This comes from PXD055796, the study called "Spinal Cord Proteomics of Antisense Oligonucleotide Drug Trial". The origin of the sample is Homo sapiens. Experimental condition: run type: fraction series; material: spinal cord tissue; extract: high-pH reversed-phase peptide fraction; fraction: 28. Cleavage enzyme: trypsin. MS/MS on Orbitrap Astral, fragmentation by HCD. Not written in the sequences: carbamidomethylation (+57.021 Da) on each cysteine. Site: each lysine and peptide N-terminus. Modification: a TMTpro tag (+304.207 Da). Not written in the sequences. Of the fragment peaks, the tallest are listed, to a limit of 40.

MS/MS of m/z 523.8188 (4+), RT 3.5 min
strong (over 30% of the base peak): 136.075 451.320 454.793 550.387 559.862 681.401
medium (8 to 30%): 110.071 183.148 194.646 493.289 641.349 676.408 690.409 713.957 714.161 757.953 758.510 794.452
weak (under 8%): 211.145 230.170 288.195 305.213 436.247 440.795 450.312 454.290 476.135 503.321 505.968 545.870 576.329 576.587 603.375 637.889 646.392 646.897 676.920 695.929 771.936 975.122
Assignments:
451.320 y1 +K
550.387 y2 +V
454.793 b3 2+ +NGK
503.321 b4 2+ +P
559.862 b5 2+ +I
603.375 b6 2+ +S
646.897 b7 2+ +S
690.409 b8 2+ +S
771.936 b9 2+ +Y
637.889 b7-H2O 2+
681.401 b8-H2O 2+
183.148 int PI-CO
211.145 int PI
136.075 immonium Y
305.213 whole tag
Leading candidate: NGKPISSSYVK, probability 0.99
Modifications: only the fixed ones; Molecular formula: C76[13C]21H161N17[15N]6O26; Calculated mass: 2091.2510 Da; Precursor error: -2.3 ppm; Matched intensity: 65%; Cleavages seen: 8 of 10; Source protein: ATP-dependent 6-phosphofructokinase, liver type (PFKL, P17858); Location: 270-280; Species: Homo sapiens; Observed mass: 2091.246 Da